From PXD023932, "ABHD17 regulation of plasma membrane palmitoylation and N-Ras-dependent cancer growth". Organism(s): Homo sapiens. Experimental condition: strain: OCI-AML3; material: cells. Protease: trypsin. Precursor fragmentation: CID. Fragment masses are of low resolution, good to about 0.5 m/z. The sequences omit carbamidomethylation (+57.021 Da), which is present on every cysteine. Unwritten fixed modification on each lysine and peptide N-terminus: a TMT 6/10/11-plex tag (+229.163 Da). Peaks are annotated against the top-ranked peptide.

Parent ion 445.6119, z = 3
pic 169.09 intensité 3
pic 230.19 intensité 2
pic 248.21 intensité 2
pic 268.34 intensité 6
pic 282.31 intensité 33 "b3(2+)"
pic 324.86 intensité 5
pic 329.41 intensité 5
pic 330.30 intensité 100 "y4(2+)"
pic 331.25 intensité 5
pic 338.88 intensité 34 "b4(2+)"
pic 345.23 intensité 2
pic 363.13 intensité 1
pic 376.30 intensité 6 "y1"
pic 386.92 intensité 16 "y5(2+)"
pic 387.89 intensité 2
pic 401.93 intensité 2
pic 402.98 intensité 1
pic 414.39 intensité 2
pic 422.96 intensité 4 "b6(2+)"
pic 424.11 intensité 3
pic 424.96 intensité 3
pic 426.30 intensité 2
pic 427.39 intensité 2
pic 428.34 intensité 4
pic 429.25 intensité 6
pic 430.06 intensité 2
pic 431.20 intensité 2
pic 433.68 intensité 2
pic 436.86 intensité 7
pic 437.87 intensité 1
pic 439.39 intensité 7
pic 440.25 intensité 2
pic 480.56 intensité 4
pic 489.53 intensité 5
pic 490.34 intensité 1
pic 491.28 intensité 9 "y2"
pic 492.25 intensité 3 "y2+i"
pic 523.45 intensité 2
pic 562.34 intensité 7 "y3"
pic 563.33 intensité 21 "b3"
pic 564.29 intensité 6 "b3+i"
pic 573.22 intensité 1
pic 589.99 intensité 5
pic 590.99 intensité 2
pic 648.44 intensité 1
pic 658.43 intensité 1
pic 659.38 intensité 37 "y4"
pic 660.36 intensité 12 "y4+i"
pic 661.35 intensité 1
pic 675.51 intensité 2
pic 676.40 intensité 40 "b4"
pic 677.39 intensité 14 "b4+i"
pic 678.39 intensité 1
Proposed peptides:
#1 VPHLPADK (0.99)
Formula: C56[13C]8H105N13[15N]2O15; Calculated monoisotopic mass: 1333.8124 Da; Precursor mass error: +1.1 ppm; Share of listed intensity explained: 76%; Bond coverage: 5 of 7; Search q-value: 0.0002; Species: Homo sapiens